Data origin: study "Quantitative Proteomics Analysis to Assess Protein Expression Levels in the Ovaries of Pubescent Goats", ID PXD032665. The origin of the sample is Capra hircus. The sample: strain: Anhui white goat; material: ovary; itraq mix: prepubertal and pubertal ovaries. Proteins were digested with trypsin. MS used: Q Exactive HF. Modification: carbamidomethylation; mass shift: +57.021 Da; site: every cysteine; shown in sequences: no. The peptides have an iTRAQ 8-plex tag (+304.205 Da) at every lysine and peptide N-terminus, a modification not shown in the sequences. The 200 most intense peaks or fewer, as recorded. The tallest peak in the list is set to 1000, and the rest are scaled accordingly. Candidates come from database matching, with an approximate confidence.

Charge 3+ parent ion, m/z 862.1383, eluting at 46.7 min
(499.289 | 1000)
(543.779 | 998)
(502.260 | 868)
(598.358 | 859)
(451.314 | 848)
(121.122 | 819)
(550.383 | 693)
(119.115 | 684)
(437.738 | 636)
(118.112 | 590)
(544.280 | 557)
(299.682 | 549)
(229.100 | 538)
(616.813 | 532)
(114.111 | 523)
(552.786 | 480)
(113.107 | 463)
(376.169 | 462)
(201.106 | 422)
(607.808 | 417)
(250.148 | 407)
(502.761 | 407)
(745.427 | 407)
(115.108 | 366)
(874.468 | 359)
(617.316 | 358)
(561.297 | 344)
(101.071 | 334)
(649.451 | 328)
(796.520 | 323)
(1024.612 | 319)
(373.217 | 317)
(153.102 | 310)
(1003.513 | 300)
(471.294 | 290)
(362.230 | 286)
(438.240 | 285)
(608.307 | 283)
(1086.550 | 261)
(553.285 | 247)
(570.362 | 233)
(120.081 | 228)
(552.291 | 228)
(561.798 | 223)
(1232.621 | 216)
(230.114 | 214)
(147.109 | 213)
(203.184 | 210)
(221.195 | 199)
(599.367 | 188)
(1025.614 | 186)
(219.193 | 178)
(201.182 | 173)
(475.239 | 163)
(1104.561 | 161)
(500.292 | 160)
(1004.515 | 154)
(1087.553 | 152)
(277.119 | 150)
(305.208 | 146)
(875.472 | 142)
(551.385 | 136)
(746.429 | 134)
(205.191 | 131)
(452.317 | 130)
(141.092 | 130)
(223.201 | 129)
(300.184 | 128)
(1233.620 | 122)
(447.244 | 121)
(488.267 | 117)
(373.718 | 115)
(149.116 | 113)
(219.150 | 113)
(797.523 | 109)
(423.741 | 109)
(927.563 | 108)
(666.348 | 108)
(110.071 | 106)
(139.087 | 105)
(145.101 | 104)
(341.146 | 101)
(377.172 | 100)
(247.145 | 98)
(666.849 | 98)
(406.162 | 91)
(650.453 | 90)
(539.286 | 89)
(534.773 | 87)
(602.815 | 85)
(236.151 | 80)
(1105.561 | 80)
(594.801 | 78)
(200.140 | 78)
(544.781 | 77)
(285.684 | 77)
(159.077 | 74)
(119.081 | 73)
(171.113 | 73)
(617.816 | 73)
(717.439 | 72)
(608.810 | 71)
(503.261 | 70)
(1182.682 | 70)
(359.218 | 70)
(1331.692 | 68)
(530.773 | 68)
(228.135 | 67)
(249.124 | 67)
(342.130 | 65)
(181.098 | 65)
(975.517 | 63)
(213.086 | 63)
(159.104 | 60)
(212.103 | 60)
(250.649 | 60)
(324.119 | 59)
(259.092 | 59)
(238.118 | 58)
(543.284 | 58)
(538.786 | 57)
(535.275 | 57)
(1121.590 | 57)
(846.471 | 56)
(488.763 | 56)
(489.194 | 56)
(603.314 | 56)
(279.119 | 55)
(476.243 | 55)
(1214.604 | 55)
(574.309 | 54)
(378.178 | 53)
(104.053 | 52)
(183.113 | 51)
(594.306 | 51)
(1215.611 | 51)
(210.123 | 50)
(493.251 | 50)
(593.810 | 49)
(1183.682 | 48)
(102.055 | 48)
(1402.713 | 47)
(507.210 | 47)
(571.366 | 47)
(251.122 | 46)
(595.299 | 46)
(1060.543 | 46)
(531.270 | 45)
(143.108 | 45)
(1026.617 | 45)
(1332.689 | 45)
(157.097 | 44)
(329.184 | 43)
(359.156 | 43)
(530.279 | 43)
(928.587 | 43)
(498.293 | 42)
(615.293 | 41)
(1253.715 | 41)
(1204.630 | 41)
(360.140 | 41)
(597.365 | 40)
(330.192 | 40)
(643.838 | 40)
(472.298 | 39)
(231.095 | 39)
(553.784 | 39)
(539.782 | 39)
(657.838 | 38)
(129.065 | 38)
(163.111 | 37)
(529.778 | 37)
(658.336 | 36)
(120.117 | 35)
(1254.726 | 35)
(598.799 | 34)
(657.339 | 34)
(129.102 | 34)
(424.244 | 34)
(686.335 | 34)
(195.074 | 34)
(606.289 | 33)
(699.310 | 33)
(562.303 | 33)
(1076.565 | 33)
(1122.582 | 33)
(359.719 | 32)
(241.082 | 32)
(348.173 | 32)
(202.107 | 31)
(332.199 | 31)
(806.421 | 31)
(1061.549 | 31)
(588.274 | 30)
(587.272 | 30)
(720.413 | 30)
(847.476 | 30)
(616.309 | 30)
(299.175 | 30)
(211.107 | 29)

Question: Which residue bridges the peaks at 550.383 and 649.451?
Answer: Measured gap 99.068 versus residue mass 99.068: a match to valine (V).

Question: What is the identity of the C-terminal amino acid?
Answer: Lysine (K)

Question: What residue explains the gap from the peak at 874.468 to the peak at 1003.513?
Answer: The difference is 129.045, which corresponds to glutamate (E), residue mass 129.043.

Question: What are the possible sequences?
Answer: GHVFEETQVAGTPMFVVK
Match confidence: secure

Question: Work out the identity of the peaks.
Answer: immonium Q at 101.071, immonium E at 102.055, immonium M at 104.053, immonium H at 110.071, reporter at 113.107, reporter at 114.111, reporter at 115.108, reporter at 118.112, reporter at 119.115, reporter at 120.117, reporter at 121.122, int. AG at 129.065, int. GT at 159.077, int. VA at 171.113, int. QV-CO at 200.140, int. PM-CO at 201.106, int. PM-CO isotope at 202.107, int. TQ-H2O at 212.103, int. ET-H2O at 213.086, int. VF-CO at 219.150, int. QV at 228.135, int. PM at 229.100, int. TQ at 230.114, int. ET at 231.095, int. EE-H2O at 241.082, int. VF at 247.145, int. FE-CO at 249.124, b2++ at 250.148, b2++ isotope at 250.649, int. EE at 259.092, int. FE at 277.119, b3++ at 299.682, b3++ isotope at 300.184, int. ETQ-H2O at 341.146, int. EET-H2O at 342.130, int. ETQ at 359.156, int. EET at 360.140, b1 at 362.230, b4++ at 373.217, b4++ isotope at 373.718, int. PMF at 376.169, int. PMF isotope at 377.172, int. PMF 2nd isotope at 378.178, int. FEE at 406.162, b5++ at 437.738, b5++ isotope at 438.240, y1 at 451.314, y1 isotope at 452.317, a2 at 471.294, a2 isotope at 472.298, int. PMFV at 475.239, int. PMFV isotope at 476.243, b6-H2O++ at 493.251, b2 at 499.289, b2 isotope at 500.292, b6++ at 502.260, b6++ isotope at 502.761, b6++ 2nd isotope at 503.261, int. FEET at 507.210, b7-H2O++ at 543.779, b7-H2O++ isotope at 544.280, b7-H2O++ 2nd isotope at 544.781, y2 at 550.383, y2 isotope at 551.385, b7++ at 552.786, b7++ isotope at 553.285, b7++ 2nd isotope at 553.784, a3 at 570.362, a3 isotope at 571.366, b3 at 598.358, b8-H2O++ at 607.808, b8-H2O++ isotope at 608.307, b8-H2O++ 2nd isotope at 608.810, b8++ at 616.813, b8++ isotope at 617.316, b8++ 2nd isotope at 617.816, y3 at 649.451, y3 isotope at 650.453, b9-H2O++ at 657.339, b9-NH3++ at 657.838, b9-NH3++ isotope at 658.336, b9++ at 666.348, b9++ isotope at 666.849, b4 at 745.427, b4 isotope at 746.429, y4 at 796.520, y4 isotope at 797.523, a5 at 846.471, a5 isotope at 847.476, b5 at 874.468, b5 isotope at 875.472, y5 at 927.563, a6 at 975.517, b6 at 1003.513, b6 isotope at 1004.515, y6 at 1024.612, y6 isotope at 1025.614, y6 2nd isotope at 1026.617, a7 at 1076.565, b7-H2O at 1086.550, b7-H2O isotope at 1087.553, b7 at 1104.561, b7 isotope at 1105.561, y8 at 1182.682, y8 isotope at 1183.682, b8-H2O at 1214.604, b8-H2O isotope at 1215.611, b8 at 1232.621, b8 isotope at 1233.620, y9 at 1253.715, y9 isotope at 1254.726, b9 at 1331.692, b9 isotope at 1332.689, b10 at 1402.713

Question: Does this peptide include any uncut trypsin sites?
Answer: It has none.